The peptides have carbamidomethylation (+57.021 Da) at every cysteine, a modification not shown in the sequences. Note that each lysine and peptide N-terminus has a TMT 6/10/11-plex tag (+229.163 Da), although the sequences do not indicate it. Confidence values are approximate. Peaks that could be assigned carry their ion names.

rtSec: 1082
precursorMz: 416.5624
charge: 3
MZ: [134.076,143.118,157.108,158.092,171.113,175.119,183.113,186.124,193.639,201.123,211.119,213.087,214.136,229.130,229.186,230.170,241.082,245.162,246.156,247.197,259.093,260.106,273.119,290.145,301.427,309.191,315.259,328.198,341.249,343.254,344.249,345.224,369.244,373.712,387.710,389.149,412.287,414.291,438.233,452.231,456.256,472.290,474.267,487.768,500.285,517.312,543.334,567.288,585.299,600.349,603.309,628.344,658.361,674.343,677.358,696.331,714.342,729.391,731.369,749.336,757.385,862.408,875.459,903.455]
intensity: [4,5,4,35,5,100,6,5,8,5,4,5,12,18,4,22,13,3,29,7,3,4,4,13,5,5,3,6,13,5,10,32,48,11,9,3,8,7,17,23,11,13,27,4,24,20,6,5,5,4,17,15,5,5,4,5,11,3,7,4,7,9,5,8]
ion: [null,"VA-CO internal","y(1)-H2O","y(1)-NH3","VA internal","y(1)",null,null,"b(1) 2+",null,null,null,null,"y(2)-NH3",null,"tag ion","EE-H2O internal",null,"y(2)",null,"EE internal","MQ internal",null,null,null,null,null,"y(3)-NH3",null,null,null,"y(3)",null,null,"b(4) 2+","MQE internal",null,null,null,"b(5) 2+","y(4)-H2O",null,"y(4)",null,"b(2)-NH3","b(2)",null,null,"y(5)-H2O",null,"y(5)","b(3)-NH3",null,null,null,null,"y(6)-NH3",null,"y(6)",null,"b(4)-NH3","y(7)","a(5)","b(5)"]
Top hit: RMQEEVAR
Confidence in the match: 0.99
Modifications: only the fixed ones
Calculated mass: 1246.6655 Da
Intensity explained: 65%
Cleavages seen: 7 of 7
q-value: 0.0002
Species: Mus musculus
Measured neutral mass: 1246.665 Da
Residues whose order the peaks leave open: none

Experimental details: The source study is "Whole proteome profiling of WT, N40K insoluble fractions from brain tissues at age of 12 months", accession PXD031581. Sample: Mus musculus. The sample: run type: fraction series; material: hippocampus; time: 12 months of age; extract: RIPA-insoluble fraction (8 M urea, 2% SDS); tmt mix: wild type and N40K transgenic; fraction: 25. Digestion of the proteins employed trypsin. Precursors were fragmented using HCD; instrument: Q Exactive HF.